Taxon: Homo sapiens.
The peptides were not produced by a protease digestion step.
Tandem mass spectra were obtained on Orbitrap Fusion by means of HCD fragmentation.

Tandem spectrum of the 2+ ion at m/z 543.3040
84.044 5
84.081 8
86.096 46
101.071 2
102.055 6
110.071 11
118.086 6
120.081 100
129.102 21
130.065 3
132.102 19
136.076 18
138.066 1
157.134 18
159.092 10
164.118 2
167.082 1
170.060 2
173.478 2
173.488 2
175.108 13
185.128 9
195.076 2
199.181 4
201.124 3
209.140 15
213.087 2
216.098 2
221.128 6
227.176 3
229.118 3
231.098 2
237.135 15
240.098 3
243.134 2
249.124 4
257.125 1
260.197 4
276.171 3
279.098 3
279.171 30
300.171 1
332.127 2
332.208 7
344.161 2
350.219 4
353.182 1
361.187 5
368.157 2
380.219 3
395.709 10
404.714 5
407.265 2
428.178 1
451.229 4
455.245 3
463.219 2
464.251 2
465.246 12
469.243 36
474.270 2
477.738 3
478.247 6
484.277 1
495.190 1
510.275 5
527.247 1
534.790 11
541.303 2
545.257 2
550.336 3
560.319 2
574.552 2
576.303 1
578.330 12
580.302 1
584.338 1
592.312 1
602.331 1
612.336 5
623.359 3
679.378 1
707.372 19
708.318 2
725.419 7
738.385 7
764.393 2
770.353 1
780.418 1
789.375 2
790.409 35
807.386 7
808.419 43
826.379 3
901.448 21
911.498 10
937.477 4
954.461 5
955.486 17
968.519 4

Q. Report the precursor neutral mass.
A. It is 1084.593 Da, since (m/z − 1.00728) × 2 gives that value.

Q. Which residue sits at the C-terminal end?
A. V (valine).

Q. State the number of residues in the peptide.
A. Residues: 9.

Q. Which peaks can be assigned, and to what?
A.
ion	m/z
imm(E-H2O)	84.044
imm(L/I)	86.096
imm(Q)	101.071
imm(E)	102.055
y1	118.086
imm(W)	159.092
y2	175.108
a2	199.181
b2	227.176
y3	361.187
y4	474.270
b4	484.277
p-NH3++	534.790
a5	584.338
y5	602.331
b5	612.336
b6	725.419
b7	911.498
y8-NH3	955.486
b8	968.519

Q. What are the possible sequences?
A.
* LLEQQLWGV (99%)
Likely co-fragmented peptide: HVIDLETFL/2 at m/z 543.80, with y1 132.102, b2 237.135, y2 279.171, b3 350.219, y3 380.219, b4 465.246, b5 578.330, b6 707.372, b7 808.419